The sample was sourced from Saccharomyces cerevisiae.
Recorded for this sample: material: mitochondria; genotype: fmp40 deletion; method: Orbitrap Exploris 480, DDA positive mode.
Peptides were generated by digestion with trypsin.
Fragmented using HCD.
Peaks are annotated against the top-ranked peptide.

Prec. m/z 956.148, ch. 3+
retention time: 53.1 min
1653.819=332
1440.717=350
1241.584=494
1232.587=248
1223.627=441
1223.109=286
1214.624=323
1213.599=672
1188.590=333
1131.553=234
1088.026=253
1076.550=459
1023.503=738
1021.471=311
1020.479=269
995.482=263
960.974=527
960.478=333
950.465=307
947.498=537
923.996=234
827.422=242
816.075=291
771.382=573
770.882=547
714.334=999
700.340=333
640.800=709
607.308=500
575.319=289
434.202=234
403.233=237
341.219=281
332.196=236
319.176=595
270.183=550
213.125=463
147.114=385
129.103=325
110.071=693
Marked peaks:
immonium H	110.071
y1-H2O	129.103
y1	147.114
y3	332.196
y4	403.233
y6	575.319
y11(2+)	607.308
b11(2+)	640.800
b12(2+)	714.334
b13(2+)	770.882
b13(2+)+i	771.382
b14(2+)	827.422
y9	947.498
p-NH3(3+)	950.465
b16(2+)	960.478
b16(2+)+i	960.974
y10	1076.550
b18-H2O(2+)	1088.026
b20-NH3(2+)	1188.590
y11	1213.599
b21(2+)	1232.587
b14	1653.819
What it could be: {"LVADRNTHDEEFLIHEWSVTAAGQK": "90%"}
Modified residues: none
Chemical formula: C126H192N36O41
Calculated monoisotopic mass: 2865.4046 Da
Intensity explained: 59%
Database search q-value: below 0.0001
Protein: Cytochrome c oxidase assembly factor 1 (COA1, P40452)
Taxon: Saccharomyces cerevisiae
Order not shown by the fragments: L1-E11, W17-V19, T20-A21, G23-Q24